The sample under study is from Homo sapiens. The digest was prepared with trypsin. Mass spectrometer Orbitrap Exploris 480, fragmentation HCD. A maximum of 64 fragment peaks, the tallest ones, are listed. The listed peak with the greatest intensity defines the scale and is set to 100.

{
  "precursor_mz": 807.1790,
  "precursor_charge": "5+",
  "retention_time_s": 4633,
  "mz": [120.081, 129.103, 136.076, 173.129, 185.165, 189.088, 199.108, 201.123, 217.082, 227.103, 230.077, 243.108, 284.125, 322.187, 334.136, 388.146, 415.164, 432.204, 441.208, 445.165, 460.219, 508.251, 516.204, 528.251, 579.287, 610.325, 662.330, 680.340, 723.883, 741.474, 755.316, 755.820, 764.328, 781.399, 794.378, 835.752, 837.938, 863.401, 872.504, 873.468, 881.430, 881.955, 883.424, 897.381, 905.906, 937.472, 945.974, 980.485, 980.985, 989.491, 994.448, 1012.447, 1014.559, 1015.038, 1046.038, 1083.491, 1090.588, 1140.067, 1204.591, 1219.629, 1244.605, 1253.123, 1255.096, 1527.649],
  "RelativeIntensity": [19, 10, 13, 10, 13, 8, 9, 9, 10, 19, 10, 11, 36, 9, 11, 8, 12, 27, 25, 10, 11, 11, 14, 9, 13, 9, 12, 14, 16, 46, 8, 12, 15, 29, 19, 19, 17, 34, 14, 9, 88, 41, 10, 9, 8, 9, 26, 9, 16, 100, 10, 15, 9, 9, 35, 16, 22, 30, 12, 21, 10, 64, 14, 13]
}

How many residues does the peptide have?
The peptide has 37 residues.

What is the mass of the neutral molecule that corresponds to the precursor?
4030.859 Da, where the mass equals 5 times (m/z − 1.00728).

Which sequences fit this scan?
ALHGEATNSMASDNQPEGMISESLDNLESMMPNKVRK
Certainty: 99%
Next best: none in contention

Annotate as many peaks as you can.
y6 741.47
y7 872.50
y9 1090.59
y10 1219.63
y10++ 610.33
y12++ 723.88
y13++ 781.40
y14++ 837.94
y16++ 945.97
y17++ 989.49
y18++ 1046.04
y20++ 1140.07
y21++ 1204.59
y22++ 1253.12
y22+++ 835.75
b3 322.19
b5 508.25
b6 579.29
b7 680.34
b8 794.38
b9++ 441.21
b10 1012.45
b11 1083.49
b15 1527.65
b15++ 764.33
y1-H2O 129.10
y16-NH3++ 937.47
y17-H2O++ 980.49
y17-NH3++ 980.99
y22-NH3++ 1244.61
b7-H2O 662.33
b9-H2O 863.40
b9-H2O++ 432.20
b10-H2O 994.45
b15-H2O++ 755.32
b15-NH3++ 755.82
b18-NH3++ 897.38
int(IS-CO) 173.13
int(SE-CO) 189.09
int(PE-CO) 199.11
int(IS) 201.12
int(SE) 217.08
int(PE) 227.10
int(DN) 230.08
int(NQ) 243.11
int(PEG) 284.13
int(ASDN) 388.15
int(PEGM) 415.16
int(SDNQ) 445.17
int(PEGMI) 528.25